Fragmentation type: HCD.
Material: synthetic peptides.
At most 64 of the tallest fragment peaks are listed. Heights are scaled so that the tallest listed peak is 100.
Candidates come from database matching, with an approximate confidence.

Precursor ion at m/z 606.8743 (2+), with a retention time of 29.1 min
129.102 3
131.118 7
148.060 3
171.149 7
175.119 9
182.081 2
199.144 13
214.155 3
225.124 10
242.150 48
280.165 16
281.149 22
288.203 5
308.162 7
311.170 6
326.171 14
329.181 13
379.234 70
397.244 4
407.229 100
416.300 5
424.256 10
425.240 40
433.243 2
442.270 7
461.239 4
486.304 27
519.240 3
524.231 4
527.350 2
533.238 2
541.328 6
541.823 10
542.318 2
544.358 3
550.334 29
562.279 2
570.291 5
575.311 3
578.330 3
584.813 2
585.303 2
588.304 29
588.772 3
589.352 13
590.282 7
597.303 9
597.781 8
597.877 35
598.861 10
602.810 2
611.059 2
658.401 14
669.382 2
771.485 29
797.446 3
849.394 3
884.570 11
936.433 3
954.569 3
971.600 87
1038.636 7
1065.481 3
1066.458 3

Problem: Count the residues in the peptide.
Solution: 10 amino acid residues.

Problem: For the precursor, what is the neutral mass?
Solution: The calculation (m/z − 1.00728) × 2 returns 1211.734 Da.

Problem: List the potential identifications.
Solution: IQSILNQKIR
Match probability: 99%

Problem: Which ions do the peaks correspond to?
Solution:
- 175.12: y1
- 214.16: a2
- 225.12: b2-NH3
- 242.15: b2
- 288.20: y2
- 311.17: b3-H2O
- 329.18: b3
- 416.30: y3
- 424.26: b4-H2O
- 425.24: b4-NH3
- 442.27: b4
- 486.30: y8++
- 541.33: y9-H2O++
- 541.82: y9-NH3++
- 544.36: y4
- 550.33: y9++
- 597.88: parent-H2O++
- 658.40: y5
- 771.49: y6
- 797.45: b7
- 884.57: y7
- 954.57: y8-NH3
- 971.60: y8
- 1038.64: b9